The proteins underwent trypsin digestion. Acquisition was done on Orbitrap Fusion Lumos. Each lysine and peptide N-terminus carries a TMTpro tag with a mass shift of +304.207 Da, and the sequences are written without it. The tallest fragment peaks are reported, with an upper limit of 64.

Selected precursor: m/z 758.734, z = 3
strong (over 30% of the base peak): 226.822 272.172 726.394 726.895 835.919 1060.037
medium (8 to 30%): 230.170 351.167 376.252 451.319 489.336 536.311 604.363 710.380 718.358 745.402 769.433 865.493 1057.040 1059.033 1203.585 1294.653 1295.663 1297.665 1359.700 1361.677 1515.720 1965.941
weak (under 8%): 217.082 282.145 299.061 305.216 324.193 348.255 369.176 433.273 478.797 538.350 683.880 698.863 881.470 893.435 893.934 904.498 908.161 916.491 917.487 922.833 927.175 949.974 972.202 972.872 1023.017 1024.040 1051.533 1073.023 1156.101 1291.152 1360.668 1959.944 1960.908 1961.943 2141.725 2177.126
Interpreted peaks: 305.216: whole tag | 348.255: a1 | 376.252: b1 | 451.319: y1 | 478.797: y5++ | 489.336: b2 | 536.311: y6++ | 538.350: y2 | 604.363: b3 | 835.919: y11++ | 893.435: y12++ | 893.934: y12++ isotope | 949.974: y13++ | 1203.585: b8
Top candidate: AIN[Deamidated]YGYTDDRVYSK
How sure: 0.99
Mods: deamidation on N3
Formula: C90[13C]14H158N20[15N]4O32
Matched intensity: 19%
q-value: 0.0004
Neutral mass: 2273.180 Da
Stretches of unproven order: Y4-D8, R10-Y12